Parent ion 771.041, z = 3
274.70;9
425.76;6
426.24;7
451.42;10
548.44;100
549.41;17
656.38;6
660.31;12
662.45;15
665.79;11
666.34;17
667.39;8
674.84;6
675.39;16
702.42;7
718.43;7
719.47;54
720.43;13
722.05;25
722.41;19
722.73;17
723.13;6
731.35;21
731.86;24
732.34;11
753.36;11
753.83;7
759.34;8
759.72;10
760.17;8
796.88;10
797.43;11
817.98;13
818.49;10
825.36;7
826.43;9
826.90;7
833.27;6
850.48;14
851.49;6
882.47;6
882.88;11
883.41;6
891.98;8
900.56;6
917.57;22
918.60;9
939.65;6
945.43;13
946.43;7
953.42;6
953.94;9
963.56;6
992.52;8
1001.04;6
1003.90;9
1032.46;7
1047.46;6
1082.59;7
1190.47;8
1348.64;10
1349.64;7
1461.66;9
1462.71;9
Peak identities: {"451.42": "y1 +K(itraq8)", "548.44": "y2 +P", "274.70": "y2(2+)", "662.45": "y3 +N", "719.47": "y4 +G", "850.48": "y5 +M", "425.76": "y5(2+)", "963.56": "y6 +I", "826.43": "y14(2+)", "1001.04": "y17(2+) +DSF", "426.24": "b3 +YFD", "660.31": "b5 +SF", "945.43": "b8 +GDL", "1032.46": "b9 +S", "1190.47": "b11 +SA", "1348.64": "b13 +SA", "1461.66": "b14 +I", "731.35": "b14(2+)", "796.88": "b15(2+) +M", "825.36": "b16(2+) +G", "882.88": "b17(2+) +N", "702.42": "y4-NH3", "665.79": "b13-H2O(2+)", "722.41": "b14-H2O(2+)", "549.41": "y2+i", "720.43": "y4+i", "851.49": "y5+i", "946.43": "b8+i", "1349.64": "b13+i", "1462.71": "b14+i"}
First choice: YFDSFGDLSSASAIMGNPK(itraq8), probability 99%
Modifications: an iTRAQ 8-plex tag on K19
Formula: C96[13C]7H155N24[15N]O33S
Calculated mass: 2310.1145 Da
Share of listed intensity explained: 56%
Backbone bonds with an ion: 12 of 18
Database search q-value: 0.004
Precursor neutral mass: 2310.101 Da
Order taken from the database: Y1-F2, S4-F5, G6-L8, S10-A11, S12-A13

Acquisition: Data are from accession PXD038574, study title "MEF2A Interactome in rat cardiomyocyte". Taxon: Rattus norvegicus. Sample details: strain: Sprague Dawley; material: primary neonatal cardiomyocytes; treatment: anti-Flag immunoprecipitation; medium: DMEM/F12 with 10% fetal bovine serum; mixed conditions: 3 Flag-MEF2A transfected and 3 non-transfected control IPs. The protease here was trypsin. Instrument: Orbitrap Fusion; fragmentation: CID. The fragment scans are low resolution (about ±0.5 m/z).